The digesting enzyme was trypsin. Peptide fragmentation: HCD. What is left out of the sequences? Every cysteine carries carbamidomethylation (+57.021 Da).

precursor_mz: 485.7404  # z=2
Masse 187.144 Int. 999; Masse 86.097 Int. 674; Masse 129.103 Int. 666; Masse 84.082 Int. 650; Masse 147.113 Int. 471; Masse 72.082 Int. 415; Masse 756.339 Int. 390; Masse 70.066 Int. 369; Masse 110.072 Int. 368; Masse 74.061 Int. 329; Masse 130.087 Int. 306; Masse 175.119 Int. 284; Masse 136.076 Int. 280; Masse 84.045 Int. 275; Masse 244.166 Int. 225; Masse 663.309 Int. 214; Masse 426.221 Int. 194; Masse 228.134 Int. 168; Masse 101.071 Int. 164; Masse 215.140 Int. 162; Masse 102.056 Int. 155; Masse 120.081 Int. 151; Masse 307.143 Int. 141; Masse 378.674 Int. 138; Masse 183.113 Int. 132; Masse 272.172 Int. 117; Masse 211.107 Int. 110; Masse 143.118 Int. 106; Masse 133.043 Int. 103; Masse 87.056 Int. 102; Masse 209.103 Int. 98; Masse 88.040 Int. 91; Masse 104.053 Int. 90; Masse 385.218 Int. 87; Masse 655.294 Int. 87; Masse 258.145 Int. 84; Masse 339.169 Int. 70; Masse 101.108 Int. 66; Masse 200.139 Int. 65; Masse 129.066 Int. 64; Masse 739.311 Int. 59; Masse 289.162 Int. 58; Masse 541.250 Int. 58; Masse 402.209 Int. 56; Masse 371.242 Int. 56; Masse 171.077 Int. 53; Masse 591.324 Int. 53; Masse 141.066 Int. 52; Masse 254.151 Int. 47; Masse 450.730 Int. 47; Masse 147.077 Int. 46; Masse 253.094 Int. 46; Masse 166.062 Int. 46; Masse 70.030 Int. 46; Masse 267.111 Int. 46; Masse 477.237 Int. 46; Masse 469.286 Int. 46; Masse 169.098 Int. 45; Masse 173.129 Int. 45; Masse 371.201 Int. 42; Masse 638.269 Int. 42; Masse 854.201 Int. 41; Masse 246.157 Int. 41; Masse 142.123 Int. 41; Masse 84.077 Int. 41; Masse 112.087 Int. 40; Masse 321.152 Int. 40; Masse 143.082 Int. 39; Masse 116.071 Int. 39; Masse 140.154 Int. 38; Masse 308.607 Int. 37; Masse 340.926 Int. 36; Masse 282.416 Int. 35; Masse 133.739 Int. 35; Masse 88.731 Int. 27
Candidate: TITNDHNR
Posterior probability: 99%
Close rivals: none
Modified residues: none; Formula: C38H63N15O15; Error: +3.5 ppm; Matched intensity: 36%; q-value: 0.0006; Cleavage: one end was not made by the enzyme; Residues the ladder does not order: T1-I2
Identified fragments: 187.144 a2, 86.097 imm(L/I), 756.339 y6, 110.072 imm(H), 74.061 a1, 175.119 y1, 426.221 y3, 215.140 b2, 378.674 y6(2+), 87.056 imm(N), 88.040 imm(D), 655.294 y5, 739.311 y6-NH3, 289.162 y2, 541.250 y4, 638.269 y5-NH3, 112.087 imm(R-NH3)